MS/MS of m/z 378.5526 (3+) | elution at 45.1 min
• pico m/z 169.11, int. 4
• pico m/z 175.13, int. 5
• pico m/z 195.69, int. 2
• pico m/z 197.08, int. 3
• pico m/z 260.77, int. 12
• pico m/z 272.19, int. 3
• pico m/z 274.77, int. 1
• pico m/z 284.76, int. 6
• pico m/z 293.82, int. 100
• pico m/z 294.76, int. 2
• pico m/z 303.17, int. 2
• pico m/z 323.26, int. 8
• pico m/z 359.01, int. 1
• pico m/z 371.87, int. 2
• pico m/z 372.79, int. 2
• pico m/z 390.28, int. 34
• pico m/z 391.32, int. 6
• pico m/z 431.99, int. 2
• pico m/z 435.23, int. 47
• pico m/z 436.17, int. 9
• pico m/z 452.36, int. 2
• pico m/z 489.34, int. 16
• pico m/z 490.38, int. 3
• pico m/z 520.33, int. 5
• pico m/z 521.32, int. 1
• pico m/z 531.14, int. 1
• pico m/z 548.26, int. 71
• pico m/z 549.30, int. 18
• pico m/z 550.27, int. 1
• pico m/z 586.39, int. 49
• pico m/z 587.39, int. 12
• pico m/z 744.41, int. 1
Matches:
1. RDYIPVSKR, 99%
Modifications: none
Chemical formula: C50H84N16O14
Share of listed intensity explained: 91%
Backbone bonds with an ion: 6 of 8
Precursor neutral mass: 1132.636 Da
Order not shown by the fragments: R1-D2, S7-K8
Fragment annotation:
293.82 y(5) 2+
548.26 b(4)
586.39 y(5)
435.23 b(3)
390.28 y(3)
549.30 b(4) isotope
489.34 y(4) or y(8) 2+
587.39 y(5) isotope
436.17 b(3) isotope
323.26 b(5) 2+
391.32 y(3) isotope
284.76 y(5)-H2O 2+
520.33 a(4)
175.13 y(1)
272.19 b(2)
744.41 b(6)

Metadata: The protease used was trypsin. Precursors were fragmented using CID; instrument: LTQ Orbitrap. Low-resolution MS/MS; allow 0.5 m/z on fragment masses.